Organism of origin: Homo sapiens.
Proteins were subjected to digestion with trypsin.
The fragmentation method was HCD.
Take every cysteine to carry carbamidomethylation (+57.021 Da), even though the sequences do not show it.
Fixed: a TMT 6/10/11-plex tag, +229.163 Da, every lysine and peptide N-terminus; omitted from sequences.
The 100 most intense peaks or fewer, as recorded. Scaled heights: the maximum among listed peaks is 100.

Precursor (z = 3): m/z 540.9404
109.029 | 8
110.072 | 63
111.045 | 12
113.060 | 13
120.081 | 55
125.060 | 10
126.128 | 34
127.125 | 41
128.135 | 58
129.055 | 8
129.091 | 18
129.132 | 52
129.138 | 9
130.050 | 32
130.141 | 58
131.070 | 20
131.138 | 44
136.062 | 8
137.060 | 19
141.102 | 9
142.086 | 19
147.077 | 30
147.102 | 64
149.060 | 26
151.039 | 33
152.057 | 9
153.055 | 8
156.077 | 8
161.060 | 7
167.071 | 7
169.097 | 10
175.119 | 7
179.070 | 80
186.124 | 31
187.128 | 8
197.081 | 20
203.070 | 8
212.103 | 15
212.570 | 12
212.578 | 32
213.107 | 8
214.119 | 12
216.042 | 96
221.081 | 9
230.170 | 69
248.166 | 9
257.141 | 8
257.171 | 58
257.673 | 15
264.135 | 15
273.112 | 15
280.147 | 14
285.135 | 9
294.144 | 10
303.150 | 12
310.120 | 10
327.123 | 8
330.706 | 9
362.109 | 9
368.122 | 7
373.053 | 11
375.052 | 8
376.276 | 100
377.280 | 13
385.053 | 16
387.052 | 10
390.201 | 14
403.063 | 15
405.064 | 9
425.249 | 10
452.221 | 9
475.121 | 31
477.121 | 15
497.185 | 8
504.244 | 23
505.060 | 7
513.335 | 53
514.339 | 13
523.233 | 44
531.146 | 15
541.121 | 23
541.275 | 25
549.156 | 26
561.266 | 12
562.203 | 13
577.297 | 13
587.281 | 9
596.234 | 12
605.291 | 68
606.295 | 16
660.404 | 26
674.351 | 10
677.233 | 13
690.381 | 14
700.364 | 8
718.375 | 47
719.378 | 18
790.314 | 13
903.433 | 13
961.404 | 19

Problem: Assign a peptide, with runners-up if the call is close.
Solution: CNTLY(ph)FHK [99%]

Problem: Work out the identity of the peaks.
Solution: y1 at 376.276, Imm-Y(ph) at 216.042, intact tag at 230.170, b3 at 605.291, Imm-H at 110.072, y2^2 at 257.171, tag reporter at 128.135, tag reporter at 130.141, Imm-F at 120.081, y2 at 513.335, tag reporter at 129.132, b4 at 718.375, tag reporter at 131.138, tag reporter at 127.125, tag reporter at 126.128, y3 at 660.404, b2 at 504.244, b5 at 961.404, b4+i at 719.378, b3+i at 606.295, y2^2+i at 257.673, b1 at 390.201, a4 at 690.381, y1+i at 377.280, a3 at 577.297, y4 at 903.433, y2+i at 514.339, y3^2 at 330.706, tag reporter at 129.138, b3-H2O at 587.281, y4^2 at 452.221, b4-H2O at 700.364